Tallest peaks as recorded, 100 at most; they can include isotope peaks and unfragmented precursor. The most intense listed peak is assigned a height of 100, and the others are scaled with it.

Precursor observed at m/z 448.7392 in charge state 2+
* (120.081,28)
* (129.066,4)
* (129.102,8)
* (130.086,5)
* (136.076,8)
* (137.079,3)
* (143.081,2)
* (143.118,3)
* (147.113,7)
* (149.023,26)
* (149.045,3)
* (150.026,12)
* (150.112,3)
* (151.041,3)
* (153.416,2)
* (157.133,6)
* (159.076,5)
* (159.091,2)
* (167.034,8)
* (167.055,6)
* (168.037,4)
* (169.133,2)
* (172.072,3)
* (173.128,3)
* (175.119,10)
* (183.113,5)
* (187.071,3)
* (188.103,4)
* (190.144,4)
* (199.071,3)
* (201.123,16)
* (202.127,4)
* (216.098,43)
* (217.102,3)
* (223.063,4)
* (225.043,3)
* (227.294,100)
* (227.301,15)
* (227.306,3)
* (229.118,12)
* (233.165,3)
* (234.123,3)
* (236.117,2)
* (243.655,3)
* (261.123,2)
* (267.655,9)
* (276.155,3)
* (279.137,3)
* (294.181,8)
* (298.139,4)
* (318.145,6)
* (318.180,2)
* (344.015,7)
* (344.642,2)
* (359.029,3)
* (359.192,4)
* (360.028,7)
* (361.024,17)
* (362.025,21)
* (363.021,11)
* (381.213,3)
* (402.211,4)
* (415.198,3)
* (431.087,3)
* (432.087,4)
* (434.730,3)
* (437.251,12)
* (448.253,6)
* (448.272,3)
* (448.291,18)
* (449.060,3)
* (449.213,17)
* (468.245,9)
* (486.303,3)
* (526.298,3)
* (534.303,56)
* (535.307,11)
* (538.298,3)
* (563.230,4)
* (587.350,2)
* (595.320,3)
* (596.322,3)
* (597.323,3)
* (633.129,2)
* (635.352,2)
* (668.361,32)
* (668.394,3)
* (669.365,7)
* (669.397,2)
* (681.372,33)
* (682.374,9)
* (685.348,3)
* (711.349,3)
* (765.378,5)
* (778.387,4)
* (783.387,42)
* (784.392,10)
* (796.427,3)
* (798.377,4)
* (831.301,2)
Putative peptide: IDSLSSFK (confidence 0.99)
Mods: none
Calculated monoisotopic mass: 895.4651 Da
Error: -1.4 ppm
Matched intensity: 23%
Backbone bonds with an ion: 6 of 7
Protein: Collagen alpha-2(VI) chain (COL6A2, P12110)
Protein positions: 681-688
Precursor neutral mass: 895.464 Da
Residues whose order the peaks leave open: S3-L4
Ions assigned:
- 120.081: imm F
- 129.102: y1-H2O
- 130.086: y1-NH3
- 147.113: y1
- 201.123: a2
- 202.127: a2 isotope
- 229.118: b2
- 294.181: y2
- 298.139: b3-H2O
- 381.213: y3
- 468.245: y4
- 668.361: y6
- 669.365: y6 isotope
- 765.378: y7-H2O
- 783.387: y7
- 784.392: y7 isotope

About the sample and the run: The biological source of the sample is Homo sapiens. The proteins had been digested by trypsin. Note that the data were acquired on Orbitrap Exploris 480 with HCD fragmentation.